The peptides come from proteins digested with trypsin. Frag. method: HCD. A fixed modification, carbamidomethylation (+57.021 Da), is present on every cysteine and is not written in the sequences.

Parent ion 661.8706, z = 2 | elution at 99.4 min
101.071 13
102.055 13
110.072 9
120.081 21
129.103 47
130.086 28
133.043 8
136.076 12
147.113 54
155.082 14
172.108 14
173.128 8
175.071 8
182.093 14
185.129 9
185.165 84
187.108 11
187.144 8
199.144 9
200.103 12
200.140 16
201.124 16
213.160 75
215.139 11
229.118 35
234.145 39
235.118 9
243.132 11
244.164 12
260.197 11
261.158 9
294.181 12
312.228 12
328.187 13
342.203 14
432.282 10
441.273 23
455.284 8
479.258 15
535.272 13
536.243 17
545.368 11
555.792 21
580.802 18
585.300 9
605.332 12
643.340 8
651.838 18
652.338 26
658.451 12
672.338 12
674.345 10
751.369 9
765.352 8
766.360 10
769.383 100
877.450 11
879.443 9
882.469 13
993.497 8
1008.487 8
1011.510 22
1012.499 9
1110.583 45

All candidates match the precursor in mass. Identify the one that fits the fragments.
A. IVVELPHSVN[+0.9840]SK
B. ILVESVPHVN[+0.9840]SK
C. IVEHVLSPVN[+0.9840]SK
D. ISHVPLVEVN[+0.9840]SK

Choice A (IVVELPHSVN[+0.9840]SK).

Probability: 99%
Matched peaks: 147.11 = y(1) | 234.15 = y(2) | 535.27 = y(5) | 672.34 = y(6) | 769.38 = y(7) | 882.47 = y(8) | 1011.51 = y(9) | 1110.58 = y(10) | 555.79 = y(10)²⁺ | 605.33 = y(11)²⁺ | 213.16 = b(2) | 312.23 = b(3) | 441.27 = b(4) | 129.10 = y(1)-H2O | 130.09 = y(1)-NH3 | 751.37 = y(7)-H2O | 993.50 = y(9)-H2O | 185.17 = a(2) | 187.11 = internal SV | 199.14 = internal VV | 201.12 = internal VE-CO | 215.14 = internal EL-CO | 229.12 = internal VE | 235.12 = internal PH | 243.13 = internal EL | 328.19 = internal VVE | 342.20 = internal VEL | 536.24 = internal PHSVN[+0.9840] | 102.06 = imm E | 110.07 = imm H